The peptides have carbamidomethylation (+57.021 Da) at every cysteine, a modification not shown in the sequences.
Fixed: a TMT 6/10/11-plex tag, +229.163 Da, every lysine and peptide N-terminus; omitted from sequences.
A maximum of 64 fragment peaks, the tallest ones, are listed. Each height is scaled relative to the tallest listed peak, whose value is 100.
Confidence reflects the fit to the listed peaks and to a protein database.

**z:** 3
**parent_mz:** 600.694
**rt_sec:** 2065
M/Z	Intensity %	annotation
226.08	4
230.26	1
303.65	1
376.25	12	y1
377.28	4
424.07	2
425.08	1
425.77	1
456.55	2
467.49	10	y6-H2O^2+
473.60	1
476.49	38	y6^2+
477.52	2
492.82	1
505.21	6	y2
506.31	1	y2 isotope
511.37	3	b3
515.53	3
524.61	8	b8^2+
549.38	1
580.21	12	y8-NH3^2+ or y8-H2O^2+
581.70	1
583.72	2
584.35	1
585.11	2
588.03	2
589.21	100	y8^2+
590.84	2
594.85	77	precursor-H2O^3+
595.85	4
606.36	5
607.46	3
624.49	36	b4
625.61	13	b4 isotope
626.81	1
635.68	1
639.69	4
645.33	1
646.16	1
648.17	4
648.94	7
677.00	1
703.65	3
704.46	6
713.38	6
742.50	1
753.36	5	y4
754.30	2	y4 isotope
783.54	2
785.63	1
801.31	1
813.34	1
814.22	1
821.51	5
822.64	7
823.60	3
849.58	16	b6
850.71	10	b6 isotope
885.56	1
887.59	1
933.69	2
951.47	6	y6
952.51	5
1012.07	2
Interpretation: PALIPQPTFTEK
ID confidence: 99%
Other candidates: none
Modified residues: only the fixed ones
Calculated mass: 1799.0599 Da
Matched intensity: 75%
Backbone bonds with an ion: 6 of 11
Organism: Homo sapiens
Neutral mass: 1799.060 Da
Residues whose order the peaks leave open: P1-L3, P5-Q6, P7-T8, F9-T10

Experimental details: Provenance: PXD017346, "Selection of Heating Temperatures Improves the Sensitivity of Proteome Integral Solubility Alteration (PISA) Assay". The sample is from Homo sapiens. Conditions of this sample: material: cell line lysate. Protein digestion was performed with trypsin. Instrument: Orbitrap Fusion; fragmentation: CID. Expect fragment mass errors of up to 0.5 m/z.